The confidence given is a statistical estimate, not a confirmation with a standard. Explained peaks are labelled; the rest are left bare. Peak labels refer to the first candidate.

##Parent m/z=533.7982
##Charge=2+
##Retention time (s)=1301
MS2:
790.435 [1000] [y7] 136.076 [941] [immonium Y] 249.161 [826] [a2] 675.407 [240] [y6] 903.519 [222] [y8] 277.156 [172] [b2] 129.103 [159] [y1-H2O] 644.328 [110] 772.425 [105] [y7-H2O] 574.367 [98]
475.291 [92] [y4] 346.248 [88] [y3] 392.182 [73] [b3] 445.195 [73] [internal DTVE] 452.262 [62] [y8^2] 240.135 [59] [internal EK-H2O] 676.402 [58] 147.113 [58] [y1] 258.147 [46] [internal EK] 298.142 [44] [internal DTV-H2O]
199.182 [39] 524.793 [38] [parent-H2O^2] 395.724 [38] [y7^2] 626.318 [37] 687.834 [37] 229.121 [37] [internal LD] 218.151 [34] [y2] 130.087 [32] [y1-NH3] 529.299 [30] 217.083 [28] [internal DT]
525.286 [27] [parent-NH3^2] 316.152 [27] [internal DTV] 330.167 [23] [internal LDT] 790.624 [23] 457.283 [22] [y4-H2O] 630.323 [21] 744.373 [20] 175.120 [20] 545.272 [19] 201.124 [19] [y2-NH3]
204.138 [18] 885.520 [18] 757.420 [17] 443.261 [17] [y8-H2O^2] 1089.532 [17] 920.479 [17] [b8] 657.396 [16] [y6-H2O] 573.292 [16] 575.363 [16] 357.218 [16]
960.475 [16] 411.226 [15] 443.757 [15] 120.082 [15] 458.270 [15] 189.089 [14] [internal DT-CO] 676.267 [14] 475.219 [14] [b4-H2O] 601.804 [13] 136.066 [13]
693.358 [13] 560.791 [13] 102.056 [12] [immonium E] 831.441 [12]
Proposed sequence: YLDTVEKAK - high, 99%
Modifications: none
Molecular formula: C48H79N11O16
Backbone bonds with an ion: 7 of 8
Source protein: MarR-type HTH domain (DEACI_0670, A0A8S0WW30)
Location: 17-25
Taxon: Acididesulfobacillus acetoxydans
Specificity: one end was not made by the enzyme
Order not fixed by the main ion series: T4-V5

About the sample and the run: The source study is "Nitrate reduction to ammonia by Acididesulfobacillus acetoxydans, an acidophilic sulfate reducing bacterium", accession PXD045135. Taxonomy: Acididesulfobacillus acetoxydans. The sample: strain: DSM 29876; material: cells; medium: anoxic basal medium with glycerol and yeast extract; time: mid-exponential phase; treatment: sulfate as electron acceptor (20 mM sulfate). Enzymatic digestion was performed using trypsin. For these measurements the instrument was Orbitrap Exploris 480 and fragmentation was done by HCD.